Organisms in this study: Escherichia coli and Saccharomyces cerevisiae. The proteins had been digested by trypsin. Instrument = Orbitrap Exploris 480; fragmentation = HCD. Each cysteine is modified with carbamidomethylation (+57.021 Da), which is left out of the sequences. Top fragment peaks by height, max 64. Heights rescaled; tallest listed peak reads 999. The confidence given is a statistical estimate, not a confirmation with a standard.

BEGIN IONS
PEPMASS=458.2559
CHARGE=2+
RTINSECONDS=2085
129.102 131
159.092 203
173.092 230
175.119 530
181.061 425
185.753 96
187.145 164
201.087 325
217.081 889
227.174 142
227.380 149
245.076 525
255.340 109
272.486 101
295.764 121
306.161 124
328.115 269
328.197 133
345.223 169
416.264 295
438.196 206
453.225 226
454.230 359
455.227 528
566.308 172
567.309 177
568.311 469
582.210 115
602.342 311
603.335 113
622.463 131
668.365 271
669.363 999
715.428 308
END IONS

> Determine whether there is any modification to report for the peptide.
None to report.

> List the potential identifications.
AELWAGIR, probability 0.98

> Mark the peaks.
175.119 (y1 +R), 345.223 (y3 +GI), 416.264 (y4 +A), 602.342 (y5 +W), 715.428 (y6 +L), 201.087 (b2 +AE), 328.197 (y3-NH3), 173.092 (a2), 159.092 (imm. W)

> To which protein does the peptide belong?
Flagellar regulator flk (flk, P15286, Escherichia coli), residues 53 to 60.